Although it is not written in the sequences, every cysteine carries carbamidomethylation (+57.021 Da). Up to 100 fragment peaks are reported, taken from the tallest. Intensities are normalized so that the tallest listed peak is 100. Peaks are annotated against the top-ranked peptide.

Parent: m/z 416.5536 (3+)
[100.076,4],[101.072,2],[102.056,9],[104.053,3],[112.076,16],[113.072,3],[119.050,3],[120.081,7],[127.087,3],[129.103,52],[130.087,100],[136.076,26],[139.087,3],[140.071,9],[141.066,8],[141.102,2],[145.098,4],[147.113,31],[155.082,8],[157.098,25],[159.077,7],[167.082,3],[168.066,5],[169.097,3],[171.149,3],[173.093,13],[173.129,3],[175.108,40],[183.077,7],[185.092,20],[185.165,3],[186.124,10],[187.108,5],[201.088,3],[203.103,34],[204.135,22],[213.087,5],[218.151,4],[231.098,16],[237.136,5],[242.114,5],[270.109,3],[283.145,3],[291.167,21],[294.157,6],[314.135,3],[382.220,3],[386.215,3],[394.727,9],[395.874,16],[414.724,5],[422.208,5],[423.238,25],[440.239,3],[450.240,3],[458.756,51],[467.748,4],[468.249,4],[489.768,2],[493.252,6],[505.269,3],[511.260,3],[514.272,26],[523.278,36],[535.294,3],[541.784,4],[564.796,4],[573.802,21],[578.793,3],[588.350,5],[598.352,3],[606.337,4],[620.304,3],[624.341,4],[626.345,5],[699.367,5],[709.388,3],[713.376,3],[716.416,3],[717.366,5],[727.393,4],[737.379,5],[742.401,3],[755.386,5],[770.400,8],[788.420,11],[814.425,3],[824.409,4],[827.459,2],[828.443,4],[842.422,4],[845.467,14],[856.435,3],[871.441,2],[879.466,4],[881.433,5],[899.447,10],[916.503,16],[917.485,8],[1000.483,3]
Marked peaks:
147.113,y1
204.135,y2
291.167,y3
422.208,y4
535.294,y5
394.727,y7^2
845.467,y8
423.238,y8^2
916.503,y9
458.756,y9^2
523.278,y10^2
573.802,y11^2
203.103,b2
129.103,y1-H2O
130.087,y1-NH3
186.124,y2-H2O
187.108,y2-NH3
386.215,y7-NH3^2
827.459,y8-H2O
828.443,y8-NH3
414.724,y8-NH3^2
450.240,y9-NH3^2
514.272,y10-H2O^2
564.796,y11-H2O^2
185.092,b2-H2O
314.135,b3-H2O
175.108,a2
127.087,internal-GP-CO
155.082,internal-GP
173.093,internal-EA-CO
183.077,internal-EA-H2O
201.088,internal-EA
213.087,internal-TE-H2O
231.098,internal-TE
382.220,internal-AGPR
102.056,immonium E
104.053,immonium M
Putative IDs:
* TTEAGPRLMSGK | high
PTMs: none; Theoretical neutral mass: 1246.6340 Da; Protein: Microsomal triglyceride transfer protein large subunit (MTTP, P55157); Protein positions: 260-271; Species: Homo sapiens; Observed mass: 1246.639 Da; Order taken from the database: P6-R7

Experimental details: Organism of origin: Homo sapiens. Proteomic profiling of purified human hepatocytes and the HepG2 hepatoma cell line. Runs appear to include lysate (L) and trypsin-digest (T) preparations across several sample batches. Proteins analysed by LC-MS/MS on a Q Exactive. Conditions of this sample: method: Q Exactive, LC-MS/MS. The enzyme used for digestion was trypsin. Precursor fragmentation: HCD.